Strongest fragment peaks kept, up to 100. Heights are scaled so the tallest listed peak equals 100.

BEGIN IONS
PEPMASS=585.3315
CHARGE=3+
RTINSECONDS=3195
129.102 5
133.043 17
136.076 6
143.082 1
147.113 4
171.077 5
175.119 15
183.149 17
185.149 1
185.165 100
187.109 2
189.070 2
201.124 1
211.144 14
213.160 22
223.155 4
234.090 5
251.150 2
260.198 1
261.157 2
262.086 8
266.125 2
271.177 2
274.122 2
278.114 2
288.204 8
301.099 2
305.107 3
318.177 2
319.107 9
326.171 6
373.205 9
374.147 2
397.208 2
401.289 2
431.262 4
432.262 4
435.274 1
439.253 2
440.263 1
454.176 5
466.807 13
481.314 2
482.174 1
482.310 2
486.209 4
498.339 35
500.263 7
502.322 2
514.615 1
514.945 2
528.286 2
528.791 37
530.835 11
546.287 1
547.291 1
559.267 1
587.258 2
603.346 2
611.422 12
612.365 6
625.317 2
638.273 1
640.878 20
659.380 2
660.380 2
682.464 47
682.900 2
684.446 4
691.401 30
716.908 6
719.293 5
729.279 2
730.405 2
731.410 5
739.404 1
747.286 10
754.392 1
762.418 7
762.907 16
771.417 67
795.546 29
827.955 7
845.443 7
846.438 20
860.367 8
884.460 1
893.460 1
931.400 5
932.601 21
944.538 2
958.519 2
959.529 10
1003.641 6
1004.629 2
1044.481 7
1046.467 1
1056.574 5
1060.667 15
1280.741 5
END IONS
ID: VIC(+57.02)TGYGAHIALPILR (99%)
Calculated mass: 1752.9709 Da; Error: +1.0 ppm; Bonds covered: 15 of 15; Precursor neutral mass: 1752.973 Da; Order not shown by the fragments: none
Fragment assignments:
m/z 175.12: y(1) +R
m/z 288.20: y(2) +L
m/z 401.29: y(3) +I
m/z 498.34: y(4) +P
m/z 611.42: y(5) +L
m/z 682.46: y(6) +A
m/z 795.55: y(7) +I
m/z 932.60: y(8) +H
m/z 466.81: y(8)++
m/z 1003.64: y(9) +A
m/z 502.32: y(9)++
m/z 1060.67: y(10) +G
m/z 530.84: y(10)++
m/z 612.37: y(11)++ +Y
m/z 1280.74: y(12) +G
m/z 640.88: y(12)++
m/z 691.40: y(13)++ +T
m/z 771.42: y(14)++ +C(+57.02)
m/z 514.62: y(14)+++
m/z 827.96: y(15)++ +I
m/z 213.16: b(2) +VI
m/z 271.18: y(2)-NH3
m/z 481.31: y(4)-NH3
m/z 762.42: y(14)-H2O++
m/z 762.91: y(14)-NH3++
m/z 185.17: a(2)
m/z 223.16: internal-HI-CO
m/z 234.09: internal-C(+57.02)T-CO
m/z 251.15: internal-HI
m/z 262.09: internal-C(+57.02)T
m/z 266.13: internal-GAH
m/z 274.12: internal-IC(+57.02)
m/z 278.11: internal-GYG
m/z 301.10: internal-C(+57.02)TG-H2O
m/z 319.11: internal-C(+57.02)TG
m/z 435.27: internal-HIAL
m/z 482.17: internal-C(+57.02)TGY
m/z 133.04: immonium C(cam)
m/z 136.08: immonium Y
m/z 514.95: y(14)+++ isotope
Likely interfering peptide: LPIDALDLGNK (2+), giving y(1) 147.11, b(2) 211.14, y(2) 261.16, y(3) 318.18, y(4) 431.26, b(4) 439.25, y(5) 546.29, y(7) 730.41, y(9) 958.52

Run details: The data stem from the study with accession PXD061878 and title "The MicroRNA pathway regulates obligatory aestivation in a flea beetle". Sample organism: Psylliodes chrysocephalus. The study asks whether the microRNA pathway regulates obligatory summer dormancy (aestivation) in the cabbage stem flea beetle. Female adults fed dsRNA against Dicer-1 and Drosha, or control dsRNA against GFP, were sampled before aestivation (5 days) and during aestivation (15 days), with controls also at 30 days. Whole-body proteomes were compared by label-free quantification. Sample conditions: material: whole body, adult females (pool of 4). Cleavage enzyme: trypsin. Mass spectrometer: Q Exactive. Fragmentation method: HCD.